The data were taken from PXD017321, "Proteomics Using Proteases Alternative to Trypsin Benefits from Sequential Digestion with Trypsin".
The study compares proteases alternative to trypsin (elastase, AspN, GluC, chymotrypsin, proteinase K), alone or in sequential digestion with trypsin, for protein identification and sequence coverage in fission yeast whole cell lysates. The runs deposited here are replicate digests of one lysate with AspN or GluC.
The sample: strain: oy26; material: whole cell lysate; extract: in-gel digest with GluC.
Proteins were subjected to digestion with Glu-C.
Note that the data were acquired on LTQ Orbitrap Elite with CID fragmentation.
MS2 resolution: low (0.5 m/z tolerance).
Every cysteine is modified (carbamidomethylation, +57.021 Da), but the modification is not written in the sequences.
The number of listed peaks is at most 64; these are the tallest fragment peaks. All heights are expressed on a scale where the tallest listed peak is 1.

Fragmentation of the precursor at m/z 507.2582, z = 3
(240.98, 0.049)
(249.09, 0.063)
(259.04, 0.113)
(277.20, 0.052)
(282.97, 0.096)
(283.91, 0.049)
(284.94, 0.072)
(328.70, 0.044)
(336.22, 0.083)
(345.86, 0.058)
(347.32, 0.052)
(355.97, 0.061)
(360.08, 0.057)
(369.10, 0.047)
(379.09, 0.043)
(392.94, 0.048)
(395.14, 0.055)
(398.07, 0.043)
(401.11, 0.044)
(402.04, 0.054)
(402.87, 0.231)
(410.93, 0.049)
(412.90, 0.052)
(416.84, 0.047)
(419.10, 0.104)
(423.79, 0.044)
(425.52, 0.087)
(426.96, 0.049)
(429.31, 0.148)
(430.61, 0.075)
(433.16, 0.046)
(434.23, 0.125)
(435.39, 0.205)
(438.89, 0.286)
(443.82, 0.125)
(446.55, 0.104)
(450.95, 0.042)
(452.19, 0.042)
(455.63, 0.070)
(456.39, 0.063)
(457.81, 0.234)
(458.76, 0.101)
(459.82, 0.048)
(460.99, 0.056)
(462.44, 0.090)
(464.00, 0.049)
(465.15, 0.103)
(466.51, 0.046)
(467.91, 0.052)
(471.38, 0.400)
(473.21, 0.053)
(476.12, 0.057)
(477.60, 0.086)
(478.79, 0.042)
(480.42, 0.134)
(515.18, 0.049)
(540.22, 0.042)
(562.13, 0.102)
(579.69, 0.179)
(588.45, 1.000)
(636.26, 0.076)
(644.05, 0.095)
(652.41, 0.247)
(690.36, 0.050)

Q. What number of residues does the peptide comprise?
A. 14 amino acid residues.

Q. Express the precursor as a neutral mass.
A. The expression (m/z − 1.00728) × 3 evaluates to 1518.753 Da.

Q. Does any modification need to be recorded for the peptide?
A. Modifications to report: none.

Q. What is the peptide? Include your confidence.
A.
- SEKPSDGEKKGKTE: 99%

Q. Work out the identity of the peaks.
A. 249.09 y(2), 434.23 y(4), 435.39 y(12)³⁺, 438.89 y(8)²⁺, 562.13 y(5), 588.45 y(11)²⁺, 644.05 b(6), 652.41 y(12)²⁺, 690.36 y(6)

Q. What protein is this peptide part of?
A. Uncharacterized protein C11C11.06c (SPBC11C11.06c, Q10195), residues 74 to 87.

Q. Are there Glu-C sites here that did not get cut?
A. missed=2; after E2 and E8.

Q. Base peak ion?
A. What appears at m/z 588.45 is y(11)²⁺, namely the last 11 residues (PSDGEKKGKTE), charge 2+.

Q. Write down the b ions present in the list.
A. b6.